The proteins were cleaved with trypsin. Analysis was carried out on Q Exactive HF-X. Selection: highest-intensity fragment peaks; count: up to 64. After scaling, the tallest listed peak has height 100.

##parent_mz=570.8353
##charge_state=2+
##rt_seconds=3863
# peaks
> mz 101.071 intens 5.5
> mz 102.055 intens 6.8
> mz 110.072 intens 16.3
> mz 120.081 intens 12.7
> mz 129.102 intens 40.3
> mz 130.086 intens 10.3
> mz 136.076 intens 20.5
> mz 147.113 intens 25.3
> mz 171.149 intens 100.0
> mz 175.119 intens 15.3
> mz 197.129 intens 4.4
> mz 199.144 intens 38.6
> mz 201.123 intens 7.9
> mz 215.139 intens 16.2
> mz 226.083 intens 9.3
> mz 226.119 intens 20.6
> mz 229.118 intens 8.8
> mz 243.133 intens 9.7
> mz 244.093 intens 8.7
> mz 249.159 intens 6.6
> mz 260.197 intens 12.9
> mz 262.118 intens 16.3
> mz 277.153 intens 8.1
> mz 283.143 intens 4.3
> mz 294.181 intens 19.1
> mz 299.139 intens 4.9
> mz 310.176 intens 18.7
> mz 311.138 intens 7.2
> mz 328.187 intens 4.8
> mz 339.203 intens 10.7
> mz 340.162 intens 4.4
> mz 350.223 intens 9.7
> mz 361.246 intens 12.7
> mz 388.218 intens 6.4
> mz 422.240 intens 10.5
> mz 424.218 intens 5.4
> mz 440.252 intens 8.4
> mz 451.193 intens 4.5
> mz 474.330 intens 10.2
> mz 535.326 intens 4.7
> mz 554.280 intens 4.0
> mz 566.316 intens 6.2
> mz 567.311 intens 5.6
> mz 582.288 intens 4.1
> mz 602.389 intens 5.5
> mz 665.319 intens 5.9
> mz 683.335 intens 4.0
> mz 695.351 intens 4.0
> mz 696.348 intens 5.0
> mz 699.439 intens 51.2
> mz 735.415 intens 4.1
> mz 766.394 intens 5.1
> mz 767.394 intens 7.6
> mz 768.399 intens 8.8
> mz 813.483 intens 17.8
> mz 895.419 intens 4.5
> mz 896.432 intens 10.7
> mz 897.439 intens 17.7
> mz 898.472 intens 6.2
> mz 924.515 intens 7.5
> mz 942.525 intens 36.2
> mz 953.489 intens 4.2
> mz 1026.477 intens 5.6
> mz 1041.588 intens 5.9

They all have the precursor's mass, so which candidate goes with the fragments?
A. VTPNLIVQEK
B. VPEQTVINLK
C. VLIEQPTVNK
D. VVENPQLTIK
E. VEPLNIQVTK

D

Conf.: 0.99
Peak annotations:
101.071	Imm-Q
102.055	Imm-E
129.102	y1-H2O+
130.086	y1-NH3+
147.113	y1+
171.149	a2+
197.129	int. LT-H2O
199.144	b2+
201.123	int. VE-CO
215.139	int. LT
226.083	int. EN-H2O
226.119	int. PQ
229.118	int. VE
244.093	int. EN
260.197	y2+
310.176	b3-H2O+
328.187	b3+
339.203	int. PQL
340.162	int. NPQ
350.223	y6++
361.246	y3+
424.218	b4-H2O+
440.252	int. PQLT
474.330	y4+
602.389	y5+
699.439	y6+
813.483	y7+
924.515	y8-H2O+
942.525	y8+
1041.588	y9+